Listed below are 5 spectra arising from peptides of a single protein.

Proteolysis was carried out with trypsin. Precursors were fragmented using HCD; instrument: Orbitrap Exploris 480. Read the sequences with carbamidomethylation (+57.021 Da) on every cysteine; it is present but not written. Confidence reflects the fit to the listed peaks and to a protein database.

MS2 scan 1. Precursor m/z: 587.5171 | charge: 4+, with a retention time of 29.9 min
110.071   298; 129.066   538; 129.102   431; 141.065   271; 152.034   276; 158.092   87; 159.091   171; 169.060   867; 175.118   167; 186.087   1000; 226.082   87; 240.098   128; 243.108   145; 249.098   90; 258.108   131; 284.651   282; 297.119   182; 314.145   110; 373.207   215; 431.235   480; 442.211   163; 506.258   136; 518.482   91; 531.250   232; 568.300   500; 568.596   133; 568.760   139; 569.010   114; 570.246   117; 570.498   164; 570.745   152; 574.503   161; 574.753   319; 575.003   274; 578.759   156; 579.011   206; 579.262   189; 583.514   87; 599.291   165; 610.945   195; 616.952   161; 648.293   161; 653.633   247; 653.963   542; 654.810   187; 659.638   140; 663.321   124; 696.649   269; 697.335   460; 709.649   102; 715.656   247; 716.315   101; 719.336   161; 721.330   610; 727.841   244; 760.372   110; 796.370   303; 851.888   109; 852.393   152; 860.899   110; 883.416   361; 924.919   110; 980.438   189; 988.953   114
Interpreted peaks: 175.118 [y1 +R], 431.235 [y4 +GAQ], 568.300 [y5 +H], 284.651 [y5^2+], 697.335 [y6 +E], 883.416 [y7 +W], 442.211 [y7^2+], 506.258 [y8^2+ +K], 599.291 [y10^2+ +GE], 663.321 [y11^2+ +Q], 727.841 [y12^2+ +E], 796.370 [y13^2+ +H], 531.250 [y13^3+], 924.919 [y15^2+ +EQ], 616.952 [y15^3+], 988.953 [y16^2+ +Q], 659.638 [y16^3+], 721.330 [y18^3+ +GQ], 186.087 [b2 +GQ], 243.108 [b3 +G], 654.810 [y11-NH3^2+], 851.888 [y14-NH3^2+], 980.438 [y16-NH3^2+], 169.060 [b2-NH3], 226.082 [b3-NH3], 158.092 [a2], 129.066 [internal GA], 240.098 [internal QE-H2O], 258.108 [internal QE], 314.145 [internal QGQ], 110.071 [Imm-H], 159.091 [Imm-W], 852.393 [y14-NH3^2+ 13C]
Candidates: {"GQGQQEQHEQGEKWEHGAQR": "secure, 99%"}

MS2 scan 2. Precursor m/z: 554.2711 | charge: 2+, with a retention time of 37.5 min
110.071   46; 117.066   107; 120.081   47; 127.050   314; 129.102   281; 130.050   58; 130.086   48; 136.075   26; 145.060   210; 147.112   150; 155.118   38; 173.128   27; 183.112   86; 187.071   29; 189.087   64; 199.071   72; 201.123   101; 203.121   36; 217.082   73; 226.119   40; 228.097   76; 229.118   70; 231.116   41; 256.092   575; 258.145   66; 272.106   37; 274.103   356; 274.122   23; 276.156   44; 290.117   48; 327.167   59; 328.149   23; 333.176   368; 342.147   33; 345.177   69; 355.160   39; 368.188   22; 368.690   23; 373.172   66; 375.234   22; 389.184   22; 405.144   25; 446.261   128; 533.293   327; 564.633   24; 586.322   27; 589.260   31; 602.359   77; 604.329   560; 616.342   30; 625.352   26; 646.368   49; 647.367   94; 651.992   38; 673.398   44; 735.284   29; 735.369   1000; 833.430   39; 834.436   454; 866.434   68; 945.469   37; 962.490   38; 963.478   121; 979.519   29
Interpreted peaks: 147.112 [y1 +K], 276.156 [y2 +E], 333.176 [y3 +G], 446.261 [y4 +I], 533.293 [y5 +S], 604.329 [y6 +A], 735.369 [y7 +M], 368.188 [y7^2+], 834.436 [y8 +V], 963.478 [y9 +E], 145.060 [b2 +GS], 274.103 [b3 +E], 373.172 [b4 +V], 129.102 [y1-H2O], 130.086 [y1-NH3], 258.145 [y2-H2O], 586.322 [y6-H2O], 945.469 [y9-H2O], 127.050 [b2-H2O], 256.092 [b3-H2O], 355.160 [b4-H2O], 117.066 [a2], 345.177 [a4], 173.128 [internal SI-CO], 183.112 [internal SI-H2O], 187.071 [internal GE], 189.087 [internal SE-CO], 199.071 [internal SE-H2O], 201.123 [internal SI], 203.121 [internal VM-CO], 217.082 [internal SE], 229.118 [internal EV], 231.116 [internal VM], 272.106 [internal MAS-H2O], 290.117 [internal MAS], 389.184 [internal VMAS]
Candidates: {"GSEVMASIGEK": "secure, 99%"}

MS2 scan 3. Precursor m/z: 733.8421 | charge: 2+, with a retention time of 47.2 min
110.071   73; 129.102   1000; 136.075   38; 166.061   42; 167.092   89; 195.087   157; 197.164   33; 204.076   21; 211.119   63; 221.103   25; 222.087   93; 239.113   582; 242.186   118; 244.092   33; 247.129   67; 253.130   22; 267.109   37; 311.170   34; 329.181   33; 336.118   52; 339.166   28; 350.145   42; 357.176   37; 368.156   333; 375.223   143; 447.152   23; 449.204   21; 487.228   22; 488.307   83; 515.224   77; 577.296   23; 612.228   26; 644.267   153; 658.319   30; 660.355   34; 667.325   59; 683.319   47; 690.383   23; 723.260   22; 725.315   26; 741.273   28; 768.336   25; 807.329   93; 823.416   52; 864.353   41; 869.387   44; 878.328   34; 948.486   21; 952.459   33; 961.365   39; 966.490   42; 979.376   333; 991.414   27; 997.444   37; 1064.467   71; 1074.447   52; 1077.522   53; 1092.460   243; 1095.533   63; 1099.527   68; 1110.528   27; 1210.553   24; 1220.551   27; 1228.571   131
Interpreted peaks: 247.129 [y2 +LD], 375.223 [y3 +K], 488.307 [y4 +L], 660.355 [y6 +GD], 823.416 [y7 +Y], 952.459 [y8 +E], 1099.527 [y9 +F], 1228.571 [y10 +E], 683.319 [y11^2+ +H], 239.113 [b2 +TH], 368.156 [b3 +E], 515.224 [b4 +F], 644.267 [b5 +E], 807.329 [b6 +Y], 864.353 [b7 +G], 979.376 [b8 +D], 1092.460 [b9 +L], 1220.551 [b10 +K], 667.325 [b11^2+ +L], 1210.553 [y10-H2O], 221.103 [b2-H2O], 350.145 [b3-H2O], 961.365 [b8-H2O], 1074.447 [b9-H2O], 658.319 [b11-H2O^2+], 211.119 [a2], 487.228 [a4], 1064.467 [a9], 242.186 [internal LK], 267.109 [internal HE], 336.118 [internal YGD], 449.204 [internal YGDL], 110.071 [Imm-H], 136.075 [Imm-Y]
Candidates: {"THEFEYGDLKLD": "secure, 99%"}

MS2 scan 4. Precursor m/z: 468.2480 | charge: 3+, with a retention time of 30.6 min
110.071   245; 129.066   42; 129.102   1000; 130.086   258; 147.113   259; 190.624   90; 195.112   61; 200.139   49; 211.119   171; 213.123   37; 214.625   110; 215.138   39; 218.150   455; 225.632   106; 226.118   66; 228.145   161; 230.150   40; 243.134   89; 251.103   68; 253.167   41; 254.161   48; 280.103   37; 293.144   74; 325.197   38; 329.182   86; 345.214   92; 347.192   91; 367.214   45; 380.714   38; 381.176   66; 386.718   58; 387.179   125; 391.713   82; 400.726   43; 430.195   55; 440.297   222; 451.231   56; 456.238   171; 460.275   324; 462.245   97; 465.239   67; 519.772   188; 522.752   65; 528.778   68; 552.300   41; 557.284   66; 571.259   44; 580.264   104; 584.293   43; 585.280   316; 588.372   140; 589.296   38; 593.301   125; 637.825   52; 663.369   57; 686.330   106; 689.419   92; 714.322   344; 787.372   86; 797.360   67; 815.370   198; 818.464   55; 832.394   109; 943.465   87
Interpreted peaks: 147.113 [y1 +K], 218.150 [y2 +A], 347.192 [y3 +E], 460.275 [y4 +L], 588.372 [y5 +K], 689.419 [y6 +T], 345.214 [y6^2+], 818.464 [y7 +E], 228.145 [b2 +AR], 325.197 [b3 +P], 456.238 [b4 +M], 585.280 [b5 +E], 293.144 [b5^2+], 714.322 [b6 +E], 815.370 [b7 +T], 943.465 [b8 +K], 528.778 [b9^2+ +L], 593.301 [b10^2+ +E], 129.102 [y1-H2O], 130.086 [y1-NH3], 200.139 [y2-H2O], 329.182 [y3-H2O], 400.726 [y7-H2O^2+], 211.119 [b2-NH3], 797.360 [b7-H2O], 519.772 [b9-H2O^2+], 584.293 [b10-H2O^2+], 557.284 [a5], 686.330 [a6], 787.372 [a7], 462.245 [precursor-H2O^3+], 215.138 [internal LE-CO], 230.150 [internal TK], 243.134 [internal LE], 254.161 [internal RP]
Candidates: {"ARPMEETKLEAK": "secure, 99%"}

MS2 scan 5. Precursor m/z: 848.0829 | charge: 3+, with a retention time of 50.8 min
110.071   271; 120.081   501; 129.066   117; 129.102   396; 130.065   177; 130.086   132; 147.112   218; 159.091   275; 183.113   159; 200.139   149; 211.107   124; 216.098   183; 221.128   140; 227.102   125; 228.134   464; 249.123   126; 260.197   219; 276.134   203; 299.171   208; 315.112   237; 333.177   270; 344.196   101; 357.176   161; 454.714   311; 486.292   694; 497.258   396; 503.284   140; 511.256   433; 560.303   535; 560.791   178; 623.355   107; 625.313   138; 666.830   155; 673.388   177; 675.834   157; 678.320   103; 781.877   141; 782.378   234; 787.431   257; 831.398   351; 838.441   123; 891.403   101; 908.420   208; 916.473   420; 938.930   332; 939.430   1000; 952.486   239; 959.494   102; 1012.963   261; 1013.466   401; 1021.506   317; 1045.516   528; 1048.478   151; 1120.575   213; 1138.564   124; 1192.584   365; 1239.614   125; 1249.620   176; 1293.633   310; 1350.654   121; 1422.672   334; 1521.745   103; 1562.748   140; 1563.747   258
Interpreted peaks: 147.112 [y1 +K], 333.177 [y3 +GE], 503.284 [y5 +GI], 560.303 [y6 +G], 673.388 [y7 +L], 787.431 [y8 +N], 916.473 [y9 +E], 1045.516 [y10 +E], 1192.584 [y11 +F], 1293.633 [y12 +T], 1422.672 [y13 +E], 1521.745 [y14 +V], 216.098 [b2 +TN], 344.196 [b3 +K], 221.128 [b4^2+ +P], 908.420 [b8], 454.714 [b8^2+], 1021.506 [b9 +I], 511.256 [b9^2+], 1120.575 [b10 +V], 560.791 [b10^2+], 1249.620 [b11 +E], 625.313 [b11^2+], 1350.654 [b12 +T], 675.834 [b12^2+], 129.102 [y1-H2O], 130.086 [y1-NH3], 891.403 [b8-NH3], 666.830 [b12-H2O^2+], 200.139 [internal NI-CO], 228.134 [internal NI], 249.123 [internal TF], 357.176 [internal ENL], 678.320 [internal PHESNI], 110.071 [Imm-H], 120.081 [Imm-F]
Candidates: {"TNKPHESNIVETFEENLGGIGEK": "secure, 99%"}

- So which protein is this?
  Seed biotin-containing protein SBP65 (GLYMA_06G283900, A0A0R0JWF4, Glycine max).

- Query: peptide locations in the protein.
  ARPMEETKLEAK (151-162), GQGQQEQHEQGEKWEHGAQR (600-619), TNKPHESNIVETFEENLGGIGEK (620-642), GSEVMASIGEK (663-673), THEFEYGDLKLD (761-772).

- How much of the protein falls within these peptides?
  78 of 772 residues, which is 10%.